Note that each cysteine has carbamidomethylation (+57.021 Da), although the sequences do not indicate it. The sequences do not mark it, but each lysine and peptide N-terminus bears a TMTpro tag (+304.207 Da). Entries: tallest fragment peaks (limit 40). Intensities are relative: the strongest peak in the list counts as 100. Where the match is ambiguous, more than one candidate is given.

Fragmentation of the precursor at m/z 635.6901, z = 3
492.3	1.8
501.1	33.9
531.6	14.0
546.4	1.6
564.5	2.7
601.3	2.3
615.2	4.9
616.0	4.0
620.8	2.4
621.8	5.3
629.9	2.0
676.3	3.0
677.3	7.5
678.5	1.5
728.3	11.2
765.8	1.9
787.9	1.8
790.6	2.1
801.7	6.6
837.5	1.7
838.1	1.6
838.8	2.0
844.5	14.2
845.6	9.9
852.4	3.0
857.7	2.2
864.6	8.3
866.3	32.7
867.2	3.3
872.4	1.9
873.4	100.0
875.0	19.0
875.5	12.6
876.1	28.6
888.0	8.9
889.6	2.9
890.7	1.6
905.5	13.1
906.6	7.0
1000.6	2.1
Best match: ASTLIDRPAPQFER (confident, 99%)
Molecular formula: C78[13C]7H138N22[15N]2O25
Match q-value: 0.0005
Protein: Band 4.1-like protein 2 (Epb41l2, O70318)
Order taken from the database: A1-T3, P8-A9, P10-Q11, F12-E13
Ion assignments:
- 501.1: y8(2+)
- 531.6: b7(2+)
- 564.5: b3
- 676.3: y5
- 677.3: b4
- 678.5: b4 13C
- 728.3: b11(2+)
- 790.6: b5
- 844.5: y7
- 845.6: y7 13C
- 866.3: b13(2+)
- 905.5: b6
- 906.6: b6 13C
- 1000.6: y8

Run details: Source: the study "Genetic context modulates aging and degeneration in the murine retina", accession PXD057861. Derived from Mus musculus. Proteins were proteolysed with trypsin. Acquisition: CID on Orbitrap Eclipse. Fragment masses are of low resolution, good to about 0.5 m/z.